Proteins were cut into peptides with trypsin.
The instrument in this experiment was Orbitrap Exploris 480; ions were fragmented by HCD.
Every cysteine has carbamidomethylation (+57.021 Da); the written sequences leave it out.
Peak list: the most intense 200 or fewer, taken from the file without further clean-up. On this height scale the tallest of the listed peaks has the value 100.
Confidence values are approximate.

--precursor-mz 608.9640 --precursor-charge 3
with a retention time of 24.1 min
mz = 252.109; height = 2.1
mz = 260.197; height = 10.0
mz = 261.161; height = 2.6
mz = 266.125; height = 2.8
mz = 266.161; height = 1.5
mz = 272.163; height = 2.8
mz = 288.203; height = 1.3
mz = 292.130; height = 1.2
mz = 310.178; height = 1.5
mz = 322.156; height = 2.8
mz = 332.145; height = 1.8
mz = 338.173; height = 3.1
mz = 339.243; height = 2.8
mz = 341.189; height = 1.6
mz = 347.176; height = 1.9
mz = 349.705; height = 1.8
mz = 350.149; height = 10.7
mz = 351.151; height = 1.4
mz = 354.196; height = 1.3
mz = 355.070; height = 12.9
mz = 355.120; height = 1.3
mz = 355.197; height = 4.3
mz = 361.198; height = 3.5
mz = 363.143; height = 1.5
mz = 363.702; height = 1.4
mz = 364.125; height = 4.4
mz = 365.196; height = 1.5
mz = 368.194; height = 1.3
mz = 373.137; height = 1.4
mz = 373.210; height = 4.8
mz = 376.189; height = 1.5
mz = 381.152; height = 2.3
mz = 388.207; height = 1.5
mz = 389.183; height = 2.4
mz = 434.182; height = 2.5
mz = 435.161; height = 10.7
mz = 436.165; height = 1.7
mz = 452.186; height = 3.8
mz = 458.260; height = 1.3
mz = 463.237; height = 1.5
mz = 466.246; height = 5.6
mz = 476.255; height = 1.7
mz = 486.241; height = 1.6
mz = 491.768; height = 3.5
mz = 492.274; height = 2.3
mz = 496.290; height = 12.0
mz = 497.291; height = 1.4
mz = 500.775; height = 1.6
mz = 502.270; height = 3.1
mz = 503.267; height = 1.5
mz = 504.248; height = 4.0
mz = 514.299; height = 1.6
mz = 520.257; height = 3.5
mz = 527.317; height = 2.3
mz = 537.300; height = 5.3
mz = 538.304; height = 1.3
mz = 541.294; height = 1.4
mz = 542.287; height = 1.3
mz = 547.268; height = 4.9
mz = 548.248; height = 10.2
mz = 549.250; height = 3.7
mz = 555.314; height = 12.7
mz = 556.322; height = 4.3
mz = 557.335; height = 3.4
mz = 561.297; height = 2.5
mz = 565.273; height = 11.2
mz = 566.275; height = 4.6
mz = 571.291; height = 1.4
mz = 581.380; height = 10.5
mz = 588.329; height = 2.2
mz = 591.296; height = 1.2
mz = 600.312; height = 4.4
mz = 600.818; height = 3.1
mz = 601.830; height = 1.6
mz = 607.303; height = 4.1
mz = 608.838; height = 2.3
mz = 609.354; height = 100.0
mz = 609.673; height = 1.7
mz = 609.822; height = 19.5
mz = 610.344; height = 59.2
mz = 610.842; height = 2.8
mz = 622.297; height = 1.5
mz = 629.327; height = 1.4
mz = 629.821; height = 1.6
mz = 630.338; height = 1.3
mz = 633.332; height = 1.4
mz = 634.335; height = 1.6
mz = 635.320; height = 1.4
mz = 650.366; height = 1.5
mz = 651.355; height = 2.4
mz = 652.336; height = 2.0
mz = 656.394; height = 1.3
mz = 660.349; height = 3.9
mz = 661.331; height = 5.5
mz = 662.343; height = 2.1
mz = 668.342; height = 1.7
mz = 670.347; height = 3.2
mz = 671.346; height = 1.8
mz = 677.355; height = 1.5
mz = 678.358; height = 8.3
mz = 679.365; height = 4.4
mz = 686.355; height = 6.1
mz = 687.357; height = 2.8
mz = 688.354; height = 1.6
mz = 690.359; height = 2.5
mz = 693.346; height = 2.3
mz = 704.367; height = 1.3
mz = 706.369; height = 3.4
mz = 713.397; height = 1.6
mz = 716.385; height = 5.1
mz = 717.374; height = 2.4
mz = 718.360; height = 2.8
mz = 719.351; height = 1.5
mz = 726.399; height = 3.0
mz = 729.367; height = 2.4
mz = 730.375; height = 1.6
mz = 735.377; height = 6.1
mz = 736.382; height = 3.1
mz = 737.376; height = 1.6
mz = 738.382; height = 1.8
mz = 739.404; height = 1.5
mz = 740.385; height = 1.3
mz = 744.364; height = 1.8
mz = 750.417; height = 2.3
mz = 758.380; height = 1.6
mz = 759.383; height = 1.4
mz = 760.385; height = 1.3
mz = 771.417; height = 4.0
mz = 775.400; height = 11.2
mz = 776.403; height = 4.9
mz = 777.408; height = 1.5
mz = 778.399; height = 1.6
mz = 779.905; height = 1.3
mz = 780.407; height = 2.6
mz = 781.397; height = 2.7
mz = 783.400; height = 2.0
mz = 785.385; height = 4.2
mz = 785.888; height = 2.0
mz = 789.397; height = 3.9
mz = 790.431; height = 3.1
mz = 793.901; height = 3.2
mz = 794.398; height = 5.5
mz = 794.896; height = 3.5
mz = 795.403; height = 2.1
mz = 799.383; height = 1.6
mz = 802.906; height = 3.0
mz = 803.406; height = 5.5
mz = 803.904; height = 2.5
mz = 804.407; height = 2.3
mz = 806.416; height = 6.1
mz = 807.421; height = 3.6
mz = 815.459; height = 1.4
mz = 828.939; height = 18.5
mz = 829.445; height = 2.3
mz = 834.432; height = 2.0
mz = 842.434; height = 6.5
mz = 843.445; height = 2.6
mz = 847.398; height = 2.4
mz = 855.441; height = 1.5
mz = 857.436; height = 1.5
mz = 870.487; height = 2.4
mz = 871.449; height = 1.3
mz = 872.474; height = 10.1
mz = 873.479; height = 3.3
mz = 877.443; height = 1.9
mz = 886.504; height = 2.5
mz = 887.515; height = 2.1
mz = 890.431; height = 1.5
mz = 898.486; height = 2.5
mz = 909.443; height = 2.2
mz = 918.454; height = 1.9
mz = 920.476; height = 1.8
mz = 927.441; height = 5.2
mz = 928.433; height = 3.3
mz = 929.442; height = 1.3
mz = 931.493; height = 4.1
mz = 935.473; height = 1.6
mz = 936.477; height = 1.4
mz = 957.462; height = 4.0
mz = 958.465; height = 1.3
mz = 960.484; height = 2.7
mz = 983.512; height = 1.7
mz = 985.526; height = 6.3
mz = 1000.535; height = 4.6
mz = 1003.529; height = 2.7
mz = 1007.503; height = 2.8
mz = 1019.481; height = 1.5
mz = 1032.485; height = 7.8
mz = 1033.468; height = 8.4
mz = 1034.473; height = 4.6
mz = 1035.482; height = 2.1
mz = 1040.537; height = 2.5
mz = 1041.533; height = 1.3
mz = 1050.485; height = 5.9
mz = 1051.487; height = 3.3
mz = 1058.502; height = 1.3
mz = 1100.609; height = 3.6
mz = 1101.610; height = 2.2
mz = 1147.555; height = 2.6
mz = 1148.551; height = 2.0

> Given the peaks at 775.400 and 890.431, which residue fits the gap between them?
Delta = 115.031; match: aspartate (D) (residue mass 115.027).

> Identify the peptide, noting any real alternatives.
  QHDALLGAEDPKLSEMA, probability 0.98

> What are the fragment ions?
266.125 = b2; 363.143 = b3-18; 364.125 = b3-17; 368.194 = b7(2+); 373.137 = int GAED; 381.152 = b3; 388.207 = y7(2+); 434.182 = b4-18; 435.161 = b4-17; 436.165 = b4-17 iso1; 452.186 = b4; 458.260 = int KLSE; 547.268 = b5-18; 548.248 = b5-17; 549.250 = b5-17 iso1; 555.314 = int PKLSE; 556.322 = int PKLSE iso1; 565.273 = b5; 566.275 = b5 iso1; 622.297 = y12-17(2+); 650.366 = a6; 660.349 = b6-18; 661.331 = b6-17; 678.358 = b6; 679.365 = b6 iso1; 686.355 = b13-17(2+); 717.374 = b7-18; 718.360 = b7-17; 729.367 = b14-18(2+); 735.377 = b7; 736.382 = b7 iso1; 738.382 = b14(2+); 758.380 = y7-17; 759.383 = y7-17 iso1; 760.385 = y7-17 iso2; 775.400 = y7; 776.403 = y7 iso1; 777.408 = y7 iso2; 789.397 = b8-17; 793.901 = b15-18(2+); 794.398 = b15-18(2+) iso1; 794.896 = b15-18(2+) iso2; 795.403 = b15-18(2+) iso3; 802.906 = b15(2+); 803.406 = b15(2+) iso1; 803.904 = b15(2+) iso2; 804.407 = b15(2+) iso3; 806.416 = b8; 807.421 = b8 iso1; 890.431 = y8; 1019.481 = y9; 1032.485 = b10-18; 1033.468 = b10-17; 1034.473 = b10-17 iso1; 1035.482 = b10-17 iso2; 1050.485 = b10; 1051.487 = b10 iso1

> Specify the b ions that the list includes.
b2, b3, b4, b5, b6, b7, b8, b10, b14 and b15.

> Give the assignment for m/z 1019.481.
Ion y9 is the peak at m/z 1019.481: the last 9 residues (EDPKLSEMA), charge 1+.

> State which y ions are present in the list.
y7, y8 and y9.

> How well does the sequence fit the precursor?
Referenced to the computed m/z of 608.9647, the error is -1.2 ppm.